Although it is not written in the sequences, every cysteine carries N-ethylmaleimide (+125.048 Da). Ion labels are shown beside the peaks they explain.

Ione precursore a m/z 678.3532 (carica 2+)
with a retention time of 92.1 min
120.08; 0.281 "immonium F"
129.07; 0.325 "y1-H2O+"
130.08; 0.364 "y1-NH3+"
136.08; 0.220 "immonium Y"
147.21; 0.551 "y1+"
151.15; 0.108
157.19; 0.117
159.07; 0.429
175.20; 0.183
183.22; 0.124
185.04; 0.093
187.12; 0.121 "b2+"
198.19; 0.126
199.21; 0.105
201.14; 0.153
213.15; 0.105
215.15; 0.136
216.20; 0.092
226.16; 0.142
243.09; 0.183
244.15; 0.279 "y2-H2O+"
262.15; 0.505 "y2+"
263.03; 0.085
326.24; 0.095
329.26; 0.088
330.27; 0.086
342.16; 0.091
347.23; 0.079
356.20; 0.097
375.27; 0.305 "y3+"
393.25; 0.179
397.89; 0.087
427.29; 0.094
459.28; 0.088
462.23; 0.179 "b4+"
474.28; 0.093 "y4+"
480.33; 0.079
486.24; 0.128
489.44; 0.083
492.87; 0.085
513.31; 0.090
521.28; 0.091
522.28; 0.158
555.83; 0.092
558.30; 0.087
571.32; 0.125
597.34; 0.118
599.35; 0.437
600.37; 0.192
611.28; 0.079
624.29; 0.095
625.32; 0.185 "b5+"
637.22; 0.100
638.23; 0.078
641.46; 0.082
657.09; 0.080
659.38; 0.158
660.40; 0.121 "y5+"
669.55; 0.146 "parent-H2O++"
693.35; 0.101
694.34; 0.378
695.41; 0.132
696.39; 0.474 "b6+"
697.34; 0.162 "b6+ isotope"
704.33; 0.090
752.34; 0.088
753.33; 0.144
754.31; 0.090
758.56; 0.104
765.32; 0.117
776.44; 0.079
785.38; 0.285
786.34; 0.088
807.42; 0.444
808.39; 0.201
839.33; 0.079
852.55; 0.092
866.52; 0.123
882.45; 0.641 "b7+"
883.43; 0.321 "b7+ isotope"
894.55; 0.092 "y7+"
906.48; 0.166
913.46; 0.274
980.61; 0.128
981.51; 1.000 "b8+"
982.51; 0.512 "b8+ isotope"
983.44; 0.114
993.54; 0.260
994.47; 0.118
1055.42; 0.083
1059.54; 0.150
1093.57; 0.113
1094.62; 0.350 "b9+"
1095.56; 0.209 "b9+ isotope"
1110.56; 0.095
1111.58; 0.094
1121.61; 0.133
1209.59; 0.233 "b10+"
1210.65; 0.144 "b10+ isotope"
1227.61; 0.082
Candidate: [Acetyl]-GSFKYAWVLDK
ID confidence: fair, 75%

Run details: Species in the dataset: Homo sapiens and Mus musculus. Sample details: extract: in-gel tryptic digest. enzyme=trypsin. The mass spectrometer used was Orbitrap Fusion Lumos, with HCD as the fragmentation method. The fragment scans are low resolution (about ±0.5 m/z).